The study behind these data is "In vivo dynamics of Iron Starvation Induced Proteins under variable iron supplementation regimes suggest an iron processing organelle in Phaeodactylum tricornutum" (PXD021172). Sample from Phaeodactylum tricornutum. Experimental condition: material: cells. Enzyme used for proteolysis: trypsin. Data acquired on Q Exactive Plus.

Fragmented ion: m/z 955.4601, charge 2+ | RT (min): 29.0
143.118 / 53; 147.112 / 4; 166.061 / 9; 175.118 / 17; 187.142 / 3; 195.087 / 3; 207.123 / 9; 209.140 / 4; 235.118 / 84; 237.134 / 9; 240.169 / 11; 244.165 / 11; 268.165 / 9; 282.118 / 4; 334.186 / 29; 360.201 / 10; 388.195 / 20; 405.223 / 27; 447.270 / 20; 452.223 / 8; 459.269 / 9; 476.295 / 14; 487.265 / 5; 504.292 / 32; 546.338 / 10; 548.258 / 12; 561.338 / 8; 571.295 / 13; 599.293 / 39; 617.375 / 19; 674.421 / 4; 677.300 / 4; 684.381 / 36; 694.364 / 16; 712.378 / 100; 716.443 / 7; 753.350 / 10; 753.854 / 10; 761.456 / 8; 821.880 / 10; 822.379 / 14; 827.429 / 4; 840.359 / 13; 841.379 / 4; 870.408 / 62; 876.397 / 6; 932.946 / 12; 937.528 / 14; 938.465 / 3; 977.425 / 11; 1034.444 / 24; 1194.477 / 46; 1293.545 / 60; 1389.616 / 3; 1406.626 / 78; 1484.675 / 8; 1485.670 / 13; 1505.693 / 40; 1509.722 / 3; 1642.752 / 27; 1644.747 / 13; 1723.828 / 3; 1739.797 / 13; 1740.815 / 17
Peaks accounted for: {"a_1": 143.118, "y_1": 175.118, "int(GH)": 195.087, "int(PH-CO)": 207.123, "int(HV-CO)": 209.140, "int(PH)": 235.118, "int(HV)": 237.134, "a_2": 240.169, "b_2": 268.165, "int(PHV)": 334.186, "b_3": 405.223, "int(PHVI)": 447.270, "a_4": 476.295, "b_4": 504.292, "int(PHVIV)": 546.338, "y_5": 548.258, "b_5": 617.375, "y_6": 677.300, "b_6": 716.443, "y_13^2": 753.350, "y_13^2 isotope": 753.854, "y_14^2": 821.880, "y_14^2 isotope": 822.379, "y_7": 840.359, "y_15^2": 870.408, "y_8": 977.425, "y_9": 1034.444, "y_10": 1194.477, "y_11": 1293.545, "y_12": 1406.626, "y_13": 1505.693, "y_14": 1642.752, "y_15": 1739.797, "y_15 isotope": 1740.815}
What it could be:
#1 (+57.02)-IPHVIVC(+57.02)GHYEC(+57.02)GGVR - fair
Observed mass: 1908.906 Da